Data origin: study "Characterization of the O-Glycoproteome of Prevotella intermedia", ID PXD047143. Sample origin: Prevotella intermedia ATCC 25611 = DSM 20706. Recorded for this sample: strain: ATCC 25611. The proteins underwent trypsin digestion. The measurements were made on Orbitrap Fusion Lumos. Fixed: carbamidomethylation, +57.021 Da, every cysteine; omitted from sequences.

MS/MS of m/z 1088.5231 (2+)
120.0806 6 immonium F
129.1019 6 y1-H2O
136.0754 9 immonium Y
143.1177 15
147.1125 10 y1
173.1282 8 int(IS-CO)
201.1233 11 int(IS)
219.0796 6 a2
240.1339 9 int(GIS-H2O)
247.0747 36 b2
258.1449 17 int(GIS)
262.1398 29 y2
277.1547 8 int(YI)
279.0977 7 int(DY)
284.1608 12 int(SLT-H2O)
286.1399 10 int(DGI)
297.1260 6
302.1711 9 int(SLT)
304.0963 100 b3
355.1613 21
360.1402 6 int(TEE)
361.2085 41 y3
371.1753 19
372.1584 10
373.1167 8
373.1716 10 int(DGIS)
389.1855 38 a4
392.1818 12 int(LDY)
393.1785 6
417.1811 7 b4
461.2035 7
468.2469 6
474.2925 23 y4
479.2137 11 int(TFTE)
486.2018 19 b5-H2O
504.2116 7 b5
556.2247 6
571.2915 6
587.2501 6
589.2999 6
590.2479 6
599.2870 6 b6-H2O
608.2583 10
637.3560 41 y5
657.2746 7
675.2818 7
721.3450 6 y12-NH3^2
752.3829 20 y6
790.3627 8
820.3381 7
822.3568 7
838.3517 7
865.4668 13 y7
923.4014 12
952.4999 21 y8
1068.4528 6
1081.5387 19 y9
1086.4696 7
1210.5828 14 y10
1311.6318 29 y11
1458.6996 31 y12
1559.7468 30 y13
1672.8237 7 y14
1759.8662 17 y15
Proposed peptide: MDGISLTFTEESLDYIVDK
Chance of being right: 99%
Runners-up: -
Modifications: none
Calculated mass: 2175.0293 Da
Error: +1.1 ppm
Matched intensity: 78%
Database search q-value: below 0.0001
Protein's organism: Prevotella intermedia
Measured neutral mass: 2175.032 Da